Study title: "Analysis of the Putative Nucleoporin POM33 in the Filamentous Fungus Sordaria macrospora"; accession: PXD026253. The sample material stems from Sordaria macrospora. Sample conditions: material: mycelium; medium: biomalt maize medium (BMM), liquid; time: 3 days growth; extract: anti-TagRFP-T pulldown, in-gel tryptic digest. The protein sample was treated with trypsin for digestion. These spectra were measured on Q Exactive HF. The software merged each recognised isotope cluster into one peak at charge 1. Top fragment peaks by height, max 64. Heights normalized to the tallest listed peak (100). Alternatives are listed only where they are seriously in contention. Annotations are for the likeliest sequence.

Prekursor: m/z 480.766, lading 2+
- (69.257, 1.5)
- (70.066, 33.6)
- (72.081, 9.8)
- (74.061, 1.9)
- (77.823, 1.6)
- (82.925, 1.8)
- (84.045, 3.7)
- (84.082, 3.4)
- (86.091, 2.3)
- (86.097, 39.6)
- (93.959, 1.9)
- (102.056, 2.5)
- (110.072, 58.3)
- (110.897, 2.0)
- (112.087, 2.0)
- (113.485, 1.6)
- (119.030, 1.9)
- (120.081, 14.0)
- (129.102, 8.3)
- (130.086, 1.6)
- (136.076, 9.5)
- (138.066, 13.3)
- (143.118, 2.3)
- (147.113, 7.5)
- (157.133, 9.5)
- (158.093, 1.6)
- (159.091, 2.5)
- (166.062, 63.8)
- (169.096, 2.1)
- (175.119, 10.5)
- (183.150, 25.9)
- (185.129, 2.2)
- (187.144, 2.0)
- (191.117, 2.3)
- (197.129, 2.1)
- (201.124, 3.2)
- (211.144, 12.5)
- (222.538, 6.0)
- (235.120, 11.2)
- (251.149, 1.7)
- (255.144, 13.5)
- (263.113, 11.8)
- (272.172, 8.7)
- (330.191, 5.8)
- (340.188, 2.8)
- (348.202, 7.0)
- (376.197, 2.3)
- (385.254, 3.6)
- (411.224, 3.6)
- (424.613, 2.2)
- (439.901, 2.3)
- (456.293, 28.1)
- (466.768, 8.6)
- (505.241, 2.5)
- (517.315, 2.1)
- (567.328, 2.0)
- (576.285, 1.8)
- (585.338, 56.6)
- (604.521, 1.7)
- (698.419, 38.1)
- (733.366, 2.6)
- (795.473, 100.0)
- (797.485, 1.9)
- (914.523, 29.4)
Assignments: immonium P = 70.066, immonium E-H2O = 84.045, immonium L/I = 86.097, immonium E = 102.056, immonium H = 110.072, immonium R-NH3 = 112.087, a(1) = 138.066, internal AL-CO = 157.133, y(1)-NH3 = 158.093, b(1) = 166.062, y(1) = 175.119, internal PL-CO = 183.150, internal AL = 185.129, internal PL = 211.144, a(2) = 235.120, y(2)-NH3 = 255.144, b(2) = 263.113, y(2) = 272.172, internal PLE = 340.188, a(3) = 348.202, b(3) = 376.197, y(3) = 385.254, internal PLEA = 411.224, y(4) = 456.293, b(4) = 505.241, y(5)-H2O = 567.328, b(5) = 576.285, y(5) = 585.338, y(6) = 698.419, y(7) = 795.473
Putative peptide: [Formyl]-HPLEALPR (confidence 0.90)
Calculated monoisotopic mass: 959.5189 Da
Matched intensity: 79%
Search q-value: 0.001
From protein: Uncharacterized protein (SMACR_02671, A0A8S9A356)
Protein positions: 245-252
Taxon: Sordaria macrospora
Precursor neutral mass: 959.517 Da
Order not shown by the fragments: none